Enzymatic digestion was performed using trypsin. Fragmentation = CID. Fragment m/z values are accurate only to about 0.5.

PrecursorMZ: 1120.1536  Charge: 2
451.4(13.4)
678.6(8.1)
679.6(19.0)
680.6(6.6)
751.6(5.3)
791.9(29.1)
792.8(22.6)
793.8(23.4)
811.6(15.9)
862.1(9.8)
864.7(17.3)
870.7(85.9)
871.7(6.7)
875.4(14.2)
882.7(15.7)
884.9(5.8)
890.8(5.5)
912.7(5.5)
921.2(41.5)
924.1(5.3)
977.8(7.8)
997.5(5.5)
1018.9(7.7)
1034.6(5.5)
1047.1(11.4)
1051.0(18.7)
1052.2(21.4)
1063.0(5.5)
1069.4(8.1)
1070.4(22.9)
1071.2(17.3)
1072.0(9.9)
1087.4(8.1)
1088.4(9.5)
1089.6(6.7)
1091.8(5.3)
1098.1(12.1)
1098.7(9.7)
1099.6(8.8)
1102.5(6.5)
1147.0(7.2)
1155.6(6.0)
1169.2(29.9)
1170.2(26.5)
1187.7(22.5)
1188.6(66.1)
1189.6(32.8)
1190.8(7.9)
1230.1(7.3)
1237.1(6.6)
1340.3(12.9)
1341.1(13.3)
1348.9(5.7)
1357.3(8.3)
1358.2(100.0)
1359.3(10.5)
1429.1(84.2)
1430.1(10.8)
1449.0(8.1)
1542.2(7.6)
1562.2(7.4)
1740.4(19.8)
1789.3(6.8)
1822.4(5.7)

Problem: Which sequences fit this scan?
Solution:
#1 DGLITPTIAPNGAQVLQVK[TMTpro] (prob. 99%)

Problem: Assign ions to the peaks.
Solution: y1 = 451.4, y3 = 678.6, y4 = 791.9, y5 = 890.8, y6 = 1018.9, y8 = 1147.0, y10 = 1358.2, y10²⁺ = 679.6, y11 = 1429.1, y12 = 1542.2, y14 = 1740.4, y14²⁺ = 870.7, y15²⁺ = 921.2, y16²⁺ = 977.8, y17²⁺ = 1034.6, y18²⁺ = 1063.0, b8 = 811.6, b9 = 882.7, b15 = 1449.0, b16 = 1562.2, b18 = 1789.3, y10-NH3 = 1341.1, b8-H2O = 793.8, b9-H2O = 864.7, y10 isotope = 1359.3, y11 isotope = 1430.1

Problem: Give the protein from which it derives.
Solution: Retrotransposon-derived protein PEG10 (PEG10, Q86TG7), residues 568 to 586.